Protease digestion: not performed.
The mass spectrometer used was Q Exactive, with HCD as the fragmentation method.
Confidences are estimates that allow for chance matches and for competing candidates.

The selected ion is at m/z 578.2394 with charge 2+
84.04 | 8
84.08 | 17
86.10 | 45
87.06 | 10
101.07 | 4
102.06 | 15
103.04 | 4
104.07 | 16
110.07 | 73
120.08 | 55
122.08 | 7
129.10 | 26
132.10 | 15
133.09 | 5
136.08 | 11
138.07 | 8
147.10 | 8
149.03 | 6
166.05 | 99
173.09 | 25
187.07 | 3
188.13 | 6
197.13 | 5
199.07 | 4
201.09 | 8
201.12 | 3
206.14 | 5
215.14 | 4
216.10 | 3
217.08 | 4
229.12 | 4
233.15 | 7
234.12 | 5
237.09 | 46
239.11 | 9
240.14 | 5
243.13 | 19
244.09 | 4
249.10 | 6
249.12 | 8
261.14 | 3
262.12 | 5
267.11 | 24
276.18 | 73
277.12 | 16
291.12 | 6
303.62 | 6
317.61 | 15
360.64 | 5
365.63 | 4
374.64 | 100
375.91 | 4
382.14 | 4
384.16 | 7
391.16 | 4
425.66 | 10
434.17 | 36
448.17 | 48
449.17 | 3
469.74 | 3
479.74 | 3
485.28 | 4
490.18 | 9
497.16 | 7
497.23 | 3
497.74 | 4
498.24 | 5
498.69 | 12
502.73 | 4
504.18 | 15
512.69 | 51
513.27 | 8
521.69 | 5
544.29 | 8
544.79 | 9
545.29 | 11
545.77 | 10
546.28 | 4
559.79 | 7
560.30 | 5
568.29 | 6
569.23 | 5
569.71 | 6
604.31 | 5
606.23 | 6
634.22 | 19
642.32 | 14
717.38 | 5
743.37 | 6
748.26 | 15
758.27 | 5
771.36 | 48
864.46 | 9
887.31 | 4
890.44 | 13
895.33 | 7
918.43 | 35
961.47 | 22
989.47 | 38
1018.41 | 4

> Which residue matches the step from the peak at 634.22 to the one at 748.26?
A gap of 114.04 fits asparagine (N), residue mass 114.04.

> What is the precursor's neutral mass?
Computed: 1154.464 Da. Method: (m/z − 1.00728) × 2.

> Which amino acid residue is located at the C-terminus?
L/I = leucine or isoleucine.

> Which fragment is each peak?
y1 +L at 132.10, y2 +E at 261.14, y8 at 1018.41, b2 +HE at 267.11, b3 +D at 382.14, b4 +D at 497.16, b5 +H at 634.22, b5++ at 317.61, b6 +N at 748.26, b6++ at 374.64, b7 +F at 895.33, b7++ at 448.17, b8++ +E at 512.69, y2-H2O at 243.13, b2-H2O at 249.10, b6-H2O++ at 365.63, b8-NH3++ at 504.18, a2 at 239.11, a5 at 606.23, p-H2O++ at 569.23, internal NFE at 391.16, imm(E-H2O) at 84.04, imm(L/I) at 86.10, imm(N) at 87.06, imm(E) at 102.06, imm(H) at 110.07, imm(F) at 120.08

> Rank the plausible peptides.
1. HEDDHNFEL: 0.99

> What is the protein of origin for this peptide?
Atlastin-2 (ATL2, Q8NHH9), residues 67 to 75.

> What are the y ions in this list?
y1, y2 and y8.